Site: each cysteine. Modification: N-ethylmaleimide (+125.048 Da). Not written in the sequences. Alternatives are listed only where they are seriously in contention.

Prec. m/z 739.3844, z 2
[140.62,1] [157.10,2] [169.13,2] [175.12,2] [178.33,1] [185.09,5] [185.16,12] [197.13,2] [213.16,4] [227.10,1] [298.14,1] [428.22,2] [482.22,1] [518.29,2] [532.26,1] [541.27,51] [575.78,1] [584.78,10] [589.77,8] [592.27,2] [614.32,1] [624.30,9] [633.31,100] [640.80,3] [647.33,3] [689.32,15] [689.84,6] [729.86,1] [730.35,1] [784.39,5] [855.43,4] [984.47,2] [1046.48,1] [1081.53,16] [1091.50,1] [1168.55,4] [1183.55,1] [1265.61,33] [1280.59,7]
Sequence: VIPSPEAHETIER
P(correct): 0.99
Mods: none; Chemical formula: C64H104N18O22; Theoretical neutral mass: 1476.7573 Da; Cleavages seen: 9 of 12; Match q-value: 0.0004; Neutral mass: 1476.754 Da
Annotated peaks: {"y1 +R": 175.12, "y4 +TIE": 518.29, "y5 +E": 647.33, "y6 +H": 784.39, "y7 +A": 855.43, "y7²⁺": 428.22, "y8 +E": 984.47, "y9 +P": 1081.53, "y9²⁺": 541.27, "y10 +S": 1168.55, "y10²⁺": 584.78, "y11 +P": 1265.61, "y11²⁺": 633.31, "b2 +VI": 213.16, "y9-H2O²⁺": 532.26, "y10-H2O²⁺": 575.78, "y11-H2O²⁺": 624.30, "a2": 185.16, "internal PS-CO": 157.10, "internal PS": 185.09, "internal PE": 227.10, "internal PEA": 298.14, "internal PSPEA": 482.22}

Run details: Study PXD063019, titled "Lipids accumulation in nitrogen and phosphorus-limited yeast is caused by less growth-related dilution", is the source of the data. Organisms in this study: Yarrowia lipolytica and Rhodotorula toruloides. Sample details: strain: IFO0880; material: cells; method: label-free data-dependent acquisition, Orbitrap Fusion Lumos. Cleavage enzyme: trypsin. The data were collected using HCD fragmentation.